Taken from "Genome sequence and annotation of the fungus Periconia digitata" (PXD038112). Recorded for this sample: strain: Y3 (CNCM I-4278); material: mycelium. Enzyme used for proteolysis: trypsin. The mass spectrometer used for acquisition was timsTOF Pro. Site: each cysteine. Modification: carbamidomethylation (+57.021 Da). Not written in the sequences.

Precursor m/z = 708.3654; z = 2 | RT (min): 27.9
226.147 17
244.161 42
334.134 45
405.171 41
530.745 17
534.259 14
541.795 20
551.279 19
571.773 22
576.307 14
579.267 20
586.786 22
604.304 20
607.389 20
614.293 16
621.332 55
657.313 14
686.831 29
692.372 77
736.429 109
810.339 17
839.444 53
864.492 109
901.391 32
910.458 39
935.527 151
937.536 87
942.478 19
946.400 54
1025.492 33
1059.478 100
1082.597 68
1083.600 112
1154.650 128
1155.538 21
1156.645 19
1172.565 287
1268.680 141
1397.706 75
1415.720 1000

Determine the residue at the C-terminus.
Lysine, K.

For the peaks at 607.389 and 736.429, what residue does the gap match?
The interval measures 129.040 and matches glutamate (E), residue mass 129.043.

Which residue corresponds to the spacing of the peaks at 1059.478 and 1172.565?
It works out to 113.087, which fits leucine or isoleucine (L/I) (residue mass 113.084).

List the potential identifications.
FDAFAQEHLIPK - 99%

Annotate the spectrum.
244.161  y2
607.389  y5
736.429  y6
864.492  y7
935.527  y8
1082.597  y9
541.795  y9^2
1268.680  y11
334.134  b3
946.400  b8
1059.478  b9
1172.565  b10
586.786  b10^2
1155.538  b10-NH3
1415.720  precursor
405.171  internal DAFA